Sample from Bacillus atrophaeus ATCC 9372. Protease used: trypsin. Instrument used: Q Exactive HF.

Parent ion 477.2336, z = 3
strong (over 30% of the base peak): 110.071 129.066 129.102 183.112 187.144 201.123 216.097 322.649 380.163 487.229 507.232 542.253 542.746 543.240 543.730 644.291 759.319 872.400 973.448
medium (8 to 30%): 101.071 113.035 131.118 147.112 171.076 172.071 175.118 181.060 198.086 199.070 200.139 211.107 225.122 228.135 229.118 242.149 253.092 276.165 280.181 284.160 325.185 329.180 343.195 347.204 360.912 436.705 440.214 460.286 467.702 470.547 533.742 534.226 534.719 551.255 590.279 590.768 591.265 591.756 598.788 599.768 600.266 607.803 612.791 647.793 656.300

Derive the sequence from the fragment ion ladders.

Precursor (3+) at m/z 477.2336: neutral mass 1428.679 Da.

y-ion series, C-terminus onward, starting at 19.018 (water plus a proton):
y1 175.118: +156.100 = R
y2 276.165: +101.047 = T
y3 347.204: +71.039 = A
y4 507.232: +160.028 = C(+57.02)
y5 644.291: +137.059 = H
y6 759.319: +115.028 = D
y7 872.400: +113.081 = L/I
y8 973.448: +101.048 = T
Between the last y ion and the whole peptide (MH+): 456.24 = a gap, left open

In the b series, reading runs from the N-terminus and begins at a proton (1.007):
b2 216.097: +215.090 = perhaps N + T, or Q + S (order unknown)
b3 329.180: +113.083 = L/I

b 329.180 plus y 973.448 differs from the neutral mass plus two protons by 128.07 = Q

Result: [215.090]LQTLDHC(cam)ATR, incomplete where a mass is shown. Read L as L or I.

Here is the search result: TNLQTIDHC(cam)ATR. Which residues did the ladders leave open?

215.090: TN, 215.091 by calculation
The whole peptide comes to 1428.678 Da, against 1428.679 measured.

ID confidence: 99%
Fragment ions:
  101.07 Q immonium
  110.07 H immonium
  175.12 y_1
  198.09 b_2-H2O
  199.07 b_2-NH3
  200.14 internal-NL-CO
  201.12 internal-ID-CO
  216.10 b_2
  228.14 internal-NL
  229.12 internal-ID
  242.15 internal-LQ
  253.09 internal-DH
  276.17 y_2
  322.65 y_5++
  325.19 internal-LQT-H2O
  329.18 b_3
  343.20 internal-LQT
  347.20 y_3
  380.16 y_6++
  436.71 y_7++
  440.21 b_4-NH3
  487.23 y_8++
  507.23 y_4
  542.25 b_9++
  542.75 y_9-NH3++
  551.26 y_9++
  598.79 y_10-H2O++
  607.80 y_10++
  644.29 y_5
  656.30 y_11-NH3++
  759.32 y_6
  872.40 y_7
  973.45 y_8